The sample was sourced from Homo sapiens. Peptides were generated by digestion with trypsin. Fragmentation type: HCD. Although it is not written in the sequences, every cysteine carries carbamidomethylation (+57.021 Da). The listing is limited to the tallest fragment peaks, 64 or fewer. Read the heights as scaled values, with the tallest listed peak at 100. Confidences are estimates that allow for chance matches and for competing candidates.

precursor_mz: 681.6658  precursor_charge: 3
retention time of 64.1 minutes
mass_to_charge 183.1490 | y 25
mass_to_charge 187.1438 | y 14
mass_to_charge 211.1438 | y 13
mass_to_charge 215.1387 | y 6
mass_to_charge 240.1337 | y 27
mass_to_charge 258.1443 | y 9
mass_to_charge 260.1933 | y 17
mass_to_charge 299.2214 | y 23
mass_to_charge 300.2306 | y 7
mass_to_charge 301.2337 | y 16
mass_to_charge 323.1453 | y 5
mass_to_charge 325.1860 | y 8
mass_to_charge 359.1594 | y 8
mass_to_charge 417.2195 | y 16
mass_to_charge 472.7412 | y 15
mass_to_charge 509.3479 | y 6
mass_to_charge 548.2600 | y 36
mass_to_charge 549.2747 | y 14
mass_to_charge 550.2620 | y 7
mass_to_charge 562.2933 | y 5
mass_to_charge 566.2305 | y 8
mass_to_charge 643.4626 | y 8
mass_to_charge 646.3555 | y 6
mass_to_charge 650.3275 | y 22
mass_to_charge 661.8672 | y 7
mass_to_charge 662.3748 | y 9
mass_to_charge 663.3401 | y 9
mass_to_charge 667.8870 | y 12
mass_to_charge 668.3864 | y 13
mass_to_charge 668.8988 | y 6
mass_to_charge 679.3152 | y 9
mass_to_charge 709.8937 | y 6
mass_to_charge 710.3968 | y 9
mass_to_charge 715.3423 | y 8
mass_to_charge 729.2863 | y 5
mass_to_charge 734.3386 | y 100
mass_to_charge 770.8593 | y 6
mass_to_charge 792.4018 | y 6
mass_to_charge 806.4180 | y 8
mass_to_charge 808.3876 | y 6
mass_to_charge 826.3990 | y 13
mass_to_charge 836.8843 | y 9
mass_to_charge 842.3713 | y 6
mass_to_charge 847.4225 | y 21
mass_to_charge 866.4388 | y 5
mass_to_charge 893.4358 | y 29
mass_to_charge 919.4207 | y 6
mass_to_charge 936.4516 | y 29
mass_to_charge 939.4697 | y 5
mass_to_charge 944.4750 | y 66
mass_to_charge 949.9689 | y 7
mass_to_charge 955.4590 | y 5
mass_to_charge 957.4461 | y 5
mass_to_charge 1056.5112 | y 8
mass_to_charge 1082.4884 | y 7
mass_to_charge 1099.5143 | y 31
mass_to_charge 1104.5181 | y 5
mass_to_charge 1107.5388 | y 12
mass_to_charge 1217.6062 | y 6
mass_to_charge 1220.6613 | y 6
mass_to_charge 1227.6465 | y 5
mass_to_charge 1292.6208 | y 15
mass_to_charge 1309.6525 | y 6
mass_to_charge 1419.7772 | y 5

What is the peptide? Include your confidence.
(+43.01)-TLLDQHGQYPIWMNQR, secure, 99%

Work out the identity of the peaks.
183.1490 -> PI-CO internal | 211.1438 -> PI internal | 240.1337 -> b2-H2O | 258.1443 -> b2 | 323.1453 -> QHG internal | 359.1594 -> y5-NH3²⁺ | 417.2195 -> y3 | 472.7412 -> y7²⁺ | 548.2600 -> y4 | 550.2620 -> b9²⁺ | 715.3423 -> y11²⁺ | 734.3386 -> y5 | 770.8593 -> y12-NH3²⁺ | 808.3876 -> b7 | 836.8843 -> y13²⁺ | 847.4225 -> y6 | 919.4207 -> b8-NH3 | 936.4516 -> b8 | 944.4750 -> y7 | 949.9689 -> y15²⁺ | 1082.4884 -> b9-NH3 | 1099.5143 -> b9 | 1107.5388 -> y8 | 1292.6208 -> y10 | 1309.6525 -> b11

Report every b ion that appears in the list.
b2, b7, b8, b9 and b11.

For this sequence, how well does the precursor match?
The calculated value is m/z 681.6670, and the resulting error is -1.8 ppm.